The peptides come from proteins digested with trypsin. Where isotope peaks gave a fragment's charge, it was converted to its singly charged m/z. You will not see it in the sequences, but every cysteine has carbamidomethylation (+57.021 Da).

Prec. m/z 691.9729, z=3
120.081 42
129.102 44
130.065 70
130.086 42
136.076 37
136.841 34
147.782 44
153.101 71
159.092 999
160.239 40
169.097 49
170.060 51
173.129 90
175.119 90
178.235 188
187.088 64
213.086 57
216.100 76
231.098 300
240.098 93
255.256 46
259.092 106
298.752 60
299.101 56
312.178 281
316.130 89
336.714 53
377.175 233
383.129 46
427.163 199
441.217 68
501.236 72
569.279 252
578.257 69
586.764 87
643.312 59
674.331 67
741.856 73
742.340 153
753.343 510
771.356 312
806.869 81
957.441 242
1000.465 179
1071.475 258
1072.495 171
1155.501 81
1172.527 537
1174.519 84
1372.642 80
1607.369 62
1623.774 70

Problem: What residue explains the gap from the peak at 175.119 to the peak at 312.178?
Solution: The gap is 137.059, which matches histidine (H), residue mass 137.059.

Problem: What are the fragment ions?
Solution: 175.119 [y1 +R], 312.178 [y2 +H], 441.217 [y3 +E], 569.279 [y4 +Q], 771.356 [y5 +W(+15.99)], 957.441 [y6 +W], 1071.475 [y7 +N], 1172.527 [y8 +T], 586.764 [y8++], 643.312 [y9++ +I], 1372.642 [y10 +S], 259.092 [b2 +EE], 753.343 [y5-H2O], 377.175 [y5-H2O++], 1155.501 [y8-NH3], 578.257 [y8-NH3++], 741.856 [y11-H2O++], 742.340 [y11-NH3++], 806.869 [y12-NH3++], 427.163 [b3-H2O], 231.098 [a2], 216.100 [int. QS], 316.130 [int. EW], 159.092 [immonium W]

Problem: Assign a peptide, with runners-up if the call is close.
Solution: EEWEQSITNWW(+15.99)QEHR (prob. 90%)

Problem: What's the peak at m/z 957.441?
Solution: What appears at m/z 957.441 is y6, namely the last 6 residues (WWQEHR), charge 1+.

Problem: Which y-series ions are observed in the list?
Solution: y1, y2, y3, y4, y5, y6, y7, y8, y9 and y10.